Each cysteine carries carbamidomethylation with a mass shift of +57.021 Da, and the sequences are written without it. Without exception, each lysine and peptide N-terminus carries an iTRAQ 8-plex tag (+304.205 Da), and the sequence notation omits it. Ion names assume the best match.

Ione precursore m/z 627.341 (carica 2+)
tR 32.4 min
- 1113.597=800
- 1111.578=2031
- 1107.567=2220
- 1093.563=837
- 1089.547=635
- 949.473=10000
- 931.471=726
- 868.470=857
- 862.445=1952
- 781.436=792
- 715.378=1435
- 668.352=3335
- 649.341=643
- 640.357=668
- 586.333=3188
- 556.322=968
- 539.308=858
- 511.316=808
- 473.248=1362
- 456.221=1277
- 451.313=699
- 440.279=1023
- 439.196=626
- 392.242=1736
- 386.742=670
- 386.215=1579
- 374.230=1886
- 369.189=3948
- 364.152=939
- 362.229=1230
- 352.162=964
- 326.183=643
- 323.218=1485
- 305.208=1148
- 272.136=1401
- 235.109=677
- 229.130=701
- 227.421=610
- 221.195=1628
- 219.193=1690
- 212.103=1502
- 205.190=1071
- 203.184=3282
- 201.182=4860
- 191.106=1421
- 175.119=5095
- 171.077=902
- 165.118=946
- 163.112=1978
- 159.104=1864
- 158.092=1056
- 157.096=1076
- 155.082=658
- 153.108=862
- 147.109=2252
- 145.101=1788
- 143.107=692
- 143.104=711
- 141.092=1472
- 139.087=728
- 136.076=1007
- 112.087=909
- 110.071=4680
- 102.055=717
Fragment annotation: y1 (175.119) | y3-NH3 (369.189) | b3 (668.352) | y5 (586.333) | y7 (862.445) | b1 (392.242) | y3 (386.215) | y6 (715.378) | y2-NH3 (272.136) | y4 (473.248) | y4-NH3 (456.221) | y1-NH3 (158.092) | immonium R-NH3 (112.087) | b2 (539.308) | b5 (868.470) | a2 (511.316) | b4 (781.436) | immonium E (102.055) | a3 (640.357)
First choice: SFEISPNR
Assignment confidence: 99%
Lower-ranked matches: n/a
Modified residues: only the fixed ones | Elemental formula: C48[13C]7H88N15[15N]O17 | Share of listed intensity explained: 32% | From protein: Collagen type XII alpha 1 chain (COL12A1, A0A452F8J7) | Position in protein: 466-473 | Species: Capra hircus | Neutral mass: 1252.667 Da | Residues the ladder does not order: P6-N7

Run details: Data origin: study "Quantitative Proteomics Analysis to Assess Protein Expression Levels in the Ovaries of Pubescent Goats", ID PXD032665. The origin of the sample is Capra hircus. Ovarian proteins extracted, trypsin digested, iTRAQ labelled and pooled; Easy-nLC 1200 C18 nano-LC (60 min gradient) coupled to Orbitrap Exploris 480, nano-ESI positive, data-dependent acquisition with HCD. Recorded for this sample: strain: Anhui white goat; material: ovary; itraq mix: prepubertal and pubertal ovaries. For digestion, trypsin was used.